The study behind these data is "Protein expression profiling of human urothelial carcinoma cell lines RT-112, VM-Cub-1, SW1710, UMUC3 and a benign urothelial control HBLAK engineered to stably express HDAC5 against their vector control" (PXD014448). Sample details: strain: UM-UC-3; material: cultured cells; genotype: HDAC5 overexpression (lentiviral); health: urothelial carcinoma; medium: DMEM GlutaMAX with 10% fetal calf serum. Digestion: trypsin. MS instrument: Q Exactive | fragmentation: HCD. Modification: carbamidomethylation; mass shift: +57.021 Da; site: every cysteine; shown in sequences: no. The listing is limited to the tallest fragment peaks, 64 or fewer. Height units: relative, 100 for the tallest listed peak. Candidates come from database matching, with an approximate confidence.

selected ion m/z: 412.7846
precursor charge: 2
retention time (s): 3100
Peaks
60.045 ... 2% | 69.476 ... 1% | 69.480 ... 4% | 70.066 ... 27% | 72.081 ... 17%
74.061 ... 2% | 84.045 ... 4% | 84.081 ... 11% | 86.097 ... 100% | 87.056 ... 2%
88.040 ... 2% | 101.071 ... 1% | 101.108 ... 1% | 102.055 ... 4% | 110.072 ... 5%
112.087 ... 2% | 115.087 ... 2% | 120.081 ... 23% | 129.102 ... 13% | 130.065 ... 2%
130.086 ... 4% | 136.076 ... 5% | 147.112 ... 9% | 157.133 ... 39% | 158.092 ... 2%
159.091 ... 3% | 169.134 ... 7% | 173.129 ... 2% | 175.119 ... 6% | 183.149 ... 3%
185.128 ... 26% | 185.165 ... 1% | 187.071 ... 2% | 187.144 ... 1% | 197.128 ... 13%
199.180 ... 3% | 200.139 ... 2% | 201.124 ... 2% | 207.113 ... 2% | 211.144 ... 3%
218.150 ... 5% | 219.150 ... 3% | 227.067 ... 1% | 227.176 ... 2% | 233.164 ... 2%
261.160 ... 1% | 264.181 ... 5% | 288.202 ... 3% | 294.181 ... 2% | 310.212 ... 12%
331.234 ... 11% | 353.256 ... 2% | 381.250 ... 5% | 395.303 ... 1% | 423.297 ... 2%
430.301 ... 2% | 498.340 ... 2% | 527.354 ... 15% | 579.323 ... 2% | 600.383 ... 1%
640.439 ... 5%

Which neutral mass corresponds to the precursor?
823.555 Da. Working: subtract the proton mass 1.00728 from the m/z, then multiply by 2.

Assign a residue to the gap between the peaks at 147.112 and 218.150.
Gap: 71.038 | Match: alanine (A) | Residue mass: 71.037

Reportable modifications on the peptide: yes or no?
None.

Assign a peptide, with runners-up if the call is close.
ALLPVLAK, 99%

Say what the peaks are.
* 86.097 = immonium L/I
* 157.133 = a2
* 70.066 = immonium P
* 185.128 = b2
* 72.081 = immonium V
* 527.354 = y5
* 129.102 = y1-H2O
* 197.128 = int. PV
* 310.212 = int. LPV
* 84.081 = immonium K-NH3
* 331.234 = y3
* 147.112 = y1
* 169.134 = int. PV-CO
* 218.150 = y2
* 264.181 = y5^2
* 640.439 = y6
* 381.250 = int. PVLA
* 130.086 = y1-NH3
* 183.149 = int. LP-CO
* 199.180 = int. LL-CO
* 211.144 = int. LP
* 430.301 = y4
* 200.139 = y2-H2O
* 201.124 = y2-NH3
* 423.297 = int. LLPV
* 227.176 = int. LL
* 101.108 = immonium K